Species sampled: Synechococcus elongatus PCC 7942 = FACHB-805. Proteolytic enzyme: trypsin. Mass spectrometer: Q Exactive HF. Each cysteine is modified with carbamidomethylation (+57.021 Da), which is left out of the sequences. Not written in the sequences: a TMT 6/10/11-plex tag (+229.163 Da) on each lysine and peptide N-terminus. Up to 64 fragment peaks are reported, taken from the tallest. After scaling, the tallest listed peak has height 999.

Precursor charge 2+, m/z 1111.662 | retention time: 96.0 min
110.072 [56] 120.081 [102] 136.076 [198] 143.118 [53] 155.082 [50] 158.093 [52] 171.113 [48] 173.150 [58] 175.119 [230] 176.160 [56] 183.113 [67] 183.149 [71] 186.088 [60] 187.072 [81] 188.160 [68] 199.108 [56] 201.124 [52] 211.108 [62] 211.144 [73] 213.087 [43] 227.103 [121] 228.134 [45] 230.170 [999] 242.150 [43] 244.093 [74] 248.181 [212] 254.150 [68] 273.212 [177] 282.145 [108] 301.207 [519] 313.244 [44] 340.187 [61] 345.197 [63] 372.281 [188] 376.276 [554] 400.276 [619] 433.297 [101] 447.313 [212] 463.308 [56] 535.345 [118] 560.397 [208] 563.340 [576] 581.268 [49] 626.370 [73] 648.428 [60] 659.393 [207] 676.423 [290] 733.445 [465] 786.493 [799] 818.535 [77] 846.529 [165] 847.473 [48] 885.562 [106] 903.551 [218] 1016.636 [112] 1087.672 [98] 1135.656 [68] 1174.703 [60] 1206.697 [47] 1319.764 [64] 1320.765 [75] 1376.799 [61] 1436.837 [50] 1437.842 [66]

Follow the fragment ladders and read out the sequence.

With m/z 1111.662 and charge 2+, the precursor has a neutral mass of 2221.309 Da.

y series | from C-terminus | start H2O + H+ (19.018):
y1 376.276: +357.258 = K(+229.16)
y2 447.313: +71.037 = A
y3 560.397: +113.084 = L/I
y5 786.493: +226.096 = a gap, perhaps E + P
y6 885.562: +99.069 = V
y8 1135.656: +250.094 = a gap, perhaps S + Y
y9 1206.697: +71.041 = A
y11 1376.799: +170.102 = a gap, perhaps A + V, or G + L/I
Subtract the last y ion from the whole peptide (MH+): 845.52 = an unresolved gap

b series, read from the N-terminus, beginning at a proton (1.007):
b1 301.207: +300.200 = A with the terminal +229.16
b2 400.276: +99.069 = V
b3 563.340: +163.064 = Y
b4 676.423: +113.083 = L/I
b5 733.445: +57.022 = G
b6 846.529: +113.084 = L/I
b7 903.551: +57.022 = G
b8 1016.636: +113.085 = L/I
b9 1087.672: +71.036 = A
b10 1174.703: +87.031 = S
b12 1436.837: +262.134 = a gap, perhaps V + Y

b 1174.703 plus y 885.562 differs from the neutral mass plus two protons by 163.06 = Y

Sequence with mass gaps: AVYLGLGLASYV[226.096 Da]LAK. L = Leu or Ile.

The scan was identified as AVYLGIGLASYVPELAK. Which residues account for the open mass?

The gap of 226.096 is PE, calculated 226.095.
The whole peptide comes to 2221.313 Da, against 2221.309 measured.

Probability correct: 99%
Annotation:
* 136.076 = Y immonium
* 143.118 = LG-CO internal
* 171.113 = LG internal
* 199.108 = PE-CO internal
* 227.103 = PE internal
* 228.134 = GIG internal
* 230.170 = intact tag
* 242.150 = GLA internal
* 273.212 = a1
* 301.207 = b1
* 340.187 = PEL internal
* 372.281 = a2
* 376.276 = y1
* 400.276 = b2
* 447.313 = y2
* 535.345 = a3
* 560.397 = y3
* 563.340 = b3
* 648.428 = a4
* 676.423 = b4
* 733.445 = b5
* 786.493 = y5
* 818.535 = a6
* 846.529 = b6
* 885.562 = y6
* 903.551 = b7
* 1016.636 = b8
* 1087.672 = b9
* 1135.656 = y8
* 1174.703 = b10
* 1206.697 = y9
* 1376.799 = y11
* 1436.837 = b12
* 1437.842 = b12 iso1